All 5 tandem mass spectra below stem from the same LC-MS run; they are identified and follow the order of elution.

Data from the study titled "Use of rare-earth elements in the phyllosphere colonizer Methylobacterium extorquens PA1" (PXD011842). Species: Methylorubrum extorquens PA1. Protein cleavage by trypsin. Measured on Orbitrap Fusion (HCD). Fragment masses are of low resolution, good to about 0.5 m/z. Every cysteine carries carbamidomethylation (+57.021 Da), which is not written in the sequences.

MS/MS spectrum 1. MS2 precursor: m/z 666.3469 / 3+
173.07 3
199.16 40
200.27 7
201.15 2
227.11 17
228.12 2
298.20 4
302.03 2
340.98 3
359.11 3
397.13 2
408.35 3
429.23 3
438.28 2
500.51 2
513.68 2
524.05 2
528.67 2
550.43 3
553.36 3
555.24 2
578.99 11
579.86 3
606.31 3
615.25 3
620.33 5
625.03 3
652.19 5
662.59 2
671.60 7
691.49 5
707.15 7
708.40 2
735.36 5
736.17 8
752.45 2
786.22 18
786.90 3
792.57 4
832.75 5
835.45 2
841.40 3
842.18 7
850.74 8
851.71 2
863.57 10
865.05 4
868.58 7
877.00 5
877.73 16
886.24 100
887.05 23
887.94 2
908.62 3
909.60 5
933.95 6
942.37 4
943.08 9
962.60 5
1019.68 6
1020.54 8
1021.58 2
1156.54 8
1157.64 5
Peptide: IIAETGAGQHGVATATLCAR, confident
PTMs: only the fixed ones
Taxon: Methylorubrum extorquens
Residues whose order the peaks leave open: T5-G6, G8-Q9, A15-R20
Explained peaks:
m/z 199.16: a2
m/z 227.11: b2
m/z 578.99: y11 2+
m/z 671.60: y13 2+
m/z 691.49: y6
m/z 707.15: y14 2+
m/z 786.22: y16 2+
m/z 792.57: y7
m/z 850.74: y17 2+
m/z 863.57: y8
m/z 886.24: y18 2+
m/z 962.60: y9
m/z 1019.68: y10
m/z 1156.54: y11
m/z 1157.64: y11 isotope

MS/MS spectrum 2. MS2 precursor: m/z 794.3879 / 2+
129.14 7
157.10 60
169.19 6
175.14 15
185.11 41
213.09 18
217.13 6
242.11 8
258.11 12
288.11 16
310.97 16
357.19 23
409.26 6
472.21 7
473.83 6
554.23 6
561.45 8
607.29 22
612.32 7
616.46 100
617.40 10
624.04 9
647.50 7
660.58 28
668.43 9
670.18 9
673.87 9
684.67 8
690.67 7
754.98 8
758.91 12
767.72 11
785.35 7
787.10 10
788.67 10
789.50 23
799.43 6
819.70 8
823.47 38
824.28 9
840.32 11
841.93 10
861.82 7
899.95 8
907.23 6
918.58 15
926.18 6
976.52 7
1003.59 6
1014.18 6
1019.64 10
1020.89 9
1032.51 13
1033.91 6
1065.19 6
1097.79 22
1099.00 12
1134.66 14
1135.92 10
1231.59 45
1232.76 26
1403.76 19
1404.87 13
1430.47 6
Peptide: AIGDPDTEEGMALIR, confident
PTMs: none
Residues whose order the peaks leave open: G10-M11, A12-L13
Explained peaks:
m/z 157.10: a2
m/z 175.14: y1
m/z 185.11: b2
m/z 242.11: b3
m/z 288.11: y2
m/z 357.19: b4
m/z 472.21: y4
m/z 616.46: y11 2+
m/z 660.58: y6
m/z 670.18: b7
m/z 673.87: y12 2+
m/z 758.91: y14 2+
m/z 785.35: prec-H2O 2+
m/z 789.50: y7
m/z 799.43: b8
m/z 918.58: y8
m/z 1019.64: y9
m/z 1134.66: y10
m/z 1231.59: y11
m/z 1232.76: y11 isotope
m/z 1403.76: y13
m/z 1404.87: y13 isotope

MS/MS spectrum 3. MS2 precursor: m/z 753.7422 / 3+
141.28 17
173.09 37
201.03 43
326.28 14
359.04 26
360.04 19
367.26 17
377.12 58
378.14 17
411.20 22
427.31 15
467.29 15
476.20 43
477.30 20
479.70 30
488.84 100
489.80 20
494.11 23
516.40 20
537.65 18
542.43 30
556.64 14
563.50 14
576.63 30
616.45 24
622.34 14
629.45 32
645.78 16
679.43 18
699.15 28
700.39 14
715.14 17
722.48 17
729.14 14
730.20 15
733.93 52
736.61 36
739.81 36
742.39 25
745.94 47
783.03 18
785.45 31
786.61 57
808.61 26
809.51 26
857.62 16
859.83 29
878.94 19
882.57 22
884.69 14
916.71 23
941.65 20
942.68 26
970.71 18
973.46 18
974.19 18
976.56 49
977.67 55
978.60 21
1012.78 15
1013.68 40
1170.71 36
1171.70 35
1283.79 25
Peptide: SLIDILTREEIPASGAAMLMK, probable
PTMs: none
Residues whose order the peaks leave open: S1-L2, D4-I5, L6-E10, P12-A13, S14-K21
Explained peaks:
m/z 173.09: a2
m/z 201.03: b2
m/z 411.20: b4-H2O
m/z 488.84: y10 2+
m/z 542.43: b5
m/z 808.61: y8
m/z 859.83: y16 2+
m/z 973.46: y18 2+
m/z 976.56: y10
m/z 1170.71: b10
m/z 1283.79: b11

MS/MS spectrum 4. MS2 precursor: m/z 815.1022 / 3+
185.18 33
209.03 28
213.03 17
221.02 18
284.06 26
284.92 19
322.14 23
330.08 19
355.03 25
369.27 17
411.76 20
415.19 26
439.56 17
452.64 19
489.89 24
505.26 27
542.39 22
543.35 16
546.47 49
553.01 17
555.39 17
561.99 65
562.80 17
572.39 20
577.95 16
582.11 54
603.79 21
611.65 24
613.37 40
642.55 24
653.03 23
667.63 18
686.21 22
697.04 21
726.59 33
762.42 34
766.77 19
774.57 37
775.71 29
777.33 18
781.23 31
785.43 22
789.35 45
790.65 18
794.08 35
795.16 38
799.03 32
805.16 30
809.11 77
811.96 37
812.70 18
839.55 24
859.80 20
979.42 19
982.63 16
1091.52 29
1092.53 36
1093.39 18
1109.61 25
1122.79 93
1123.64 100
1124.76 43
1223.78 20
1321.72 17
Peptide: AHLPDDIDMTLVPDALIALQGPK, confident
PTMs: none
Taxon: Methylorubrum extorquens
Residues whose order the peaks leave open: A1-H2, P4-I7, M9-T10, L11-V12, P13-A15, L19-K23
Explained peaks:
m/z 209.03: b2
m/z 322.14: b3
m/z 439.56: b8 2+
m/z 542.39: y5
m/z 553.01: y11-H2O 2+
m/z 555.39: b10 2+
m/z 561.99: y11 2+
m/z 611.65: y12 2+ or b11 2+
m/z 613.37: y6
m/z 726.59: y7
m/z 762.42: b7
m/z 794.08: b15-H2O 2+
m/z 809.11: prec-H2O 3+
m/z 839.55: y8
m/z 859.80: b16 2+
m/z 1091.52: b10-H2O or b21-H2O 2+
m/z 1109.61: b10
m/z 1122.79: y11
m/z 1321.72: b12

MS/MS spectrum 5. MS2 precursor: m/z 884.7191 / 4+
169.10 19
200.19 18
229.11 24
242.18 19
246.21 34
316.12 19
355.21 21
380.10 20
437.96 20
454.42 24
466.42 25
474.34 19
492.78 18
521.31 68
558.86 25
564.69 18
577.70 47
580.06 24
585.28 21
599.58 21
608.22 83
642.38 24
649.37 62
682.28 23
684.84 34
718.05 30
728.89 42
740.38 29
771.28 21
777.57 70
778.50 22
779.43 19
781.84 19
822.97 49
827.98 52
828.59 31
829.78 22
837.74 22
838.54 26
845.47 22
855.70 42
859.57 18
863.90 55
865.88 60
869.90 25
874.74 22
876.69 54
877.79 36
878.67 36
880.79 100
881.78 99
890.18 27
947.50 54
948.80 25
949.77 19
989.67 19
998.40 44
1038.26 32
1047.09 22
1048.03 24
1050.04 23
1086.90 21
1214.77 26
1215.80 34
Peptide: GGMDIEEIAAKEPEALIQVVVEPAVGLQQFQAR, probable
PTMs: none
Taxon: Methylorubrum extorquens
Residues whose order the peaks leave open: G1-I8, A9-L16, I17-Q18, V21-E22, P23-V25, G26-L27, F30-Q31, A32-R33
Explained peaks:
m/z 246.21: y2
m/z 474.34: y8 2+ or b5
m/z 521.31: y4
m/z 585.28: b6-H2O
m/z 649.37: y5
m/z 777.57: y6
m/z 778.50: y6 isotope
m/z 827.98: b16 2+
m/z 845.47: b8
m/z 947.50: y8
m/z 948.80: b18 2+
m/z 998.40: y18 2+ or b19 2+
m/z 1048.03: b20 2+
m/z 1214.77: y11